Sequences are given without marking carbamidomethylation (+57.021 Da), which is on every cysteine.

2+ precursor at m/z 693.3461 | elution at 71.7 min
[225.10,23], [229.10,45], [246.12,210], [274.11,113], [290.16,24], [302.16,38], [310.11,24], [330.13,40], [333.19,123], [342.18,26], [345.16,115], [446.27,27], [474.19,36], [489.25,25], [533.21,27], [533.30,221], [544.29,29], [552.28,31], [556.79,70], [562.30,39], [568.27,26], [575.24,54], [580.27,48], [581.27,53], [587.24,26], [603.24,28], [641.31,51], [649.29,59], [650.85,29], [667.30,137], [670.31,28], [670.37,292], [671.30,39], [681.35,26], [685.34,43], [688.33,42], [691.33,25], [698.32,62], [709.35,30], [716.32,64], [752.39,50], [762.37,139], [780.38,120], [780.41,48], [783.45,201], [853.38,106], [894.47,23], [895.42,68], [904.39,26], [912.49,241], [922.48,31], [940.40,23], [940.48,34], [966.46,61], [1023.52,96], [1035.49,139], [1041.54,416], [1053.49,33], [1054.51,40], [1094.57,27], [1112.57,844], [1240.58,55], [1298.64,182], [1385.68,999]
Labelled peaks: y2 +WK 333.19 | y3 +L 446.27 | y4 +S 533.30 | y5 +H 670.37 | y6 +L 783.45 | y7 +E 912.49 | y8 +E 1041.54 | y9 +A 1112.57 | y9^2 556.79 | y10 +W 1298.64 | b2 +SW 274.11 | b3 +A 345.16 | b4 +E 474.19 | b5 +E 603.24 | b6 +L 716.32 | b7 +H 853.38 | b8 +S 940.40 | b9 +L 1053.49 | y7-H2O 894.47 | y8-H2O 1023.52 | y9-H2O 1094.57 | y10-NH3^2 641.31 | b6-H2O 698.32 | b9-H2O 1035.49 | a2 246.12 | a5 575.24 | a6 688.33 | precursor 1385.68 | HS internal 225.10 | AEE internal 330.13
Proposed sequence: SWAEELHSLWK
Certainty: confident, 99%
Theoretical neutral mass: 1384.6776 Da | Mass error: +0.1 ppm | Explained intensity: 76% | Neutral mass: 1384.678 Da

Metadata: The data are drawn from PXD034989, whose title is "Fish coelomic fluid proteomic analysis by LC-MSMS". The proteins were cleaved with trypsin. The experiment used timsTOF Pro as its mass spectrometer.